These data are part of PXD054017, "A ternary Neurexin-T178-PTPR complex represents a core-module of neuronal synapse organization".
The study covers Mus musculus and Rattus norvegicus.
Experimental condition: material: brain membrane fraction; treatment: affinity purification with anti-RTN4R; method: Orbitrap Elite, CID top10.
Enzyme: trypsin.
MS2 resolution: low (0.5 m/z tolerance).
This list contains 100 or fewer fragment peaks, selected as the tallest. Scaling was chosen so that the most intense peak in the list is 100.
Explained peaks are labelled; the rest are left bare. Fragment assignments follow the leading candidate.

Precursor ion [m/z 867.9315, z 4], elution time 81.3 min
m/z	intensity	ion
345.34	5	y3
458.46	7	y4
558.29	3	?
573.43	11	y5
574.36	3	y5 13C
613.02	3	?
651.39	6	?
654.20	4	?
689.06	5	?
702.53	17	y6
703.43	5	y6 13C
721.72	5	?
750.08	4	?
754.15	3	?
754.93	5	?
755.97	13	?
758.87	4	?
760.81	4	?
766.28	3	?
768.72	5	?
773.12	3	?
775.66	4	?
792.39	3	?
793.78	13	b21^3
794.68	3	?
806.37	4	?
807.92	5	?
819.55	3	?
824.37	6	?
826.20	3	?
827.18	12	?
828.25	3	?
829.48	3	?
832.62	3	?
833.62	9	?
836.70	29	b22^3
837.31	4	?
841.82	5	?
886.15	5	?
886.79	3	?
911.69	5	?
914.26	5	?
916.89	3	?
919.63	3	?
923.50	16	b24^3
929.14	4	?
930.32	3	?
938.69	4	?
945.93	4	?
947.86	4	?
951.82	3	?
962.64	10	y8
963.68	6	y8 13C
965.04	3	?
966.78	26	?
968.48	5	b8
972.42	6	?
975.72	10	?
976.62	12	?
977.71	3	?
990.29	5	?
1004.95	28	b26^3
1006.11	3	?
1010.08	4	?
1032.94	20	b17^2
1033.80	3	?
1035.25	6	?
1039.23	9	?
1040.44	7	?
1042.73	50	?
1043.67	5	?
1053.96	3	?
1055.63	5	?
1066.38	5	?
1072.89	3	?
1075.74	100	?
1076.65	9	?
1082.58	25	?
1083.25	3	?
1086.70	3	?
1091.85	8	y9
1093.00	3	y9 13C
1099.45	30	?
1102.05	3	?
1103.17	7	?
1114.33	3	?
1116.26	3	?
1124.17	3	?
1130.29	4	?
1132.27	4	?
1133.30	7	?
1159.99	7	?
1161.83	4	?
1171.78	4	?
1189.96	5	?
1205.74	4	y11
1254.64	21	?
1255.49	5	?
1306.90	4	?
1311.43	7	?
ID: (+57.02)-LHDSISEEGHHYLIFDLVTGGELFEDIVAR
ID confidence: speculative, 20%
Lower-ranked matches: LH(+57.02)DSISEEGHHYLIFDLVTGGELFEDIVAR - speculative, 10%; LHDSISEEGH(+57.02)HYLIFDLVTGGELFEDIVAR - speculative, 10%; LHDSISEEGHH(+57.02)YLIFDLVTGGELFEDIVAR - speculative, 10%
Measured neutral mass: 3467.697 Da